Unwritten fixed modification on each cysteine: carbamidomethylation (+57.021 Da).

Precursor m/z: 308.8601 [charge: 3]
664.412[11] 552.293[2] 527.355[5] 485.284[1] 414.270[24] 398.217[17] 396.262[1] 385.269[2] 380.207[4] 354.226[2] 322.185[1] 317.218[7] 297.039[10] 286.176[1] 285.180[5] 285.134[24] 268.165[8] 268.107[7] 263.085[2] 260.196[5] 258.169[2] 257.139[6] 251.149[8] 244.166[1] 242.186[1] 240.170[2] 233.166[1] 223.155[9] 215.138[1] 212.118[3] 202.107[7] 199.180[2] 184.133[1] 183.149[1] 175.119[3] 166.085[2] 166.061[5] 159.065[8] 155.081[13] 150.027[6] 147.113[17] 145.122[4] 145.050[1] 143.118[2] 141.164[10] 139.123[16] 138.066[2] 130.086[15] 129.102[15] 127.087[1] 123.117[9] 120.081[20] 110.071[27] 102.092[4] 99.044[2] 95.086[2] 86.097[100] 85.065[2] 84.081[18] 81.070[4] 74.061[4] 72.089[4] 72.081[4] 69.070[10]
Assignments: Imm-L/I = 86.097, Imm-H = 110.071, int(FH) = 285.134, y4 = 414.270, Imm-F = 120.081, Imm-K-NH3 = 84.081, y1 = 147.113, b3 = 398.217, y1-H2O = 129.102, y1-NH3 = 130.086, int(PG) = 155.081, y6 = 664.412, int(HI-CO) = 223.155, int(IPG) = 268.165, int(HI) = 251.149, y3 = 317.218, int(FH-CO) = 257.139, y2 = 260.196, y5 = 527.355, b3-H2O = 380.207, y1++ = 74.061, y2-H2O = 242.186, a2 = 233.166, y4-H2O = 396.262, int(PG-CO) = 127.087
Peptide: IFHIPGLK
Assignment confidence: 0.99
Modified residues: none; Intensity explained: 70%; Backbone bonds with an ion: 6 of 7; Residues whose order the peaks leave open: I1-F2

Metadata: The sample was taken from Schistosoma mansoni. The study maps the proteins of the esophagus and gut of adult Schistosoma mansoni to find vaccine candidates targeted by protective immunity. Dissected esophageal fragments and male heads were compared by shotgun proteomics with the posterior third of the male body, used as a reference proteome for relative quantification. Sample conditions: material: male head; time: adult, 45 days after mouse infection; sex: male. The proteins were cleaved with trypsin.